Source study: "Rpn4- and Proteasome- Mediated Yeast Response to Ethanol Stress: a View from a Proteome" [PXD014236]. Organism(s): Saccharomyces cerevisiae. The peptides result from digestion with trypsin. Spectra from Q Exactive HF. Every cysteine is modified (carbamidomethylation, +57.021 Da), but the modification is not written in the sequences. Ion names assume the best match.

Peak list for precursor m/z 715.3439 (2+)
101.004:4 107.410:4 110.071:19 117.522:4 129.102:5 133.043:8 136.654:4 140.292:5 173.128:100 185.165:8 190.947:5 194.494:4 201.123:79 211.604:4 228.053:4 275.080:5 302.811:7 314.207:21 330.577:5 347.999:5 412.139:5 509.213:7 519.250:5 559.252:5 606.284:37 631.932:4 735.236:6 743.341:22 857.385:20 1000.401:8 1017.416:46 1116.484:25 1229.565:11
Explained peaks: 110.071 -> immonium H; 133.043 -> immonium C(cam); 173.128 -> a2; 201.123 -> b2; 275.080 -> int CN; 314.207 -> b3; 412.139 -> int CNH; 509.213 -> y8(2+); 519.250 -> y4; 606.284 -> y5; 743.341 -> y6; 857.385 -> y7; 1017.416 -> y8; 1116.484 -> y9; 1229.565 -> y10
Suggested sequence: TVIVCNHSNTER (prob. 0.99)
Modified residues: only the fixed ones; Chemical formula: C57H96N20O21S; Calculated monoisotopic mass: 1428.6780 Da; Precursor error: -3.3 ppm; Bond coverage: 7 of 11; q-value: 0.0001; Protein match: NGG1-interacting factor 3 (NIF3, P53081); Position in protein: 246-257; Order taken from the database: T1-V2, N9-R12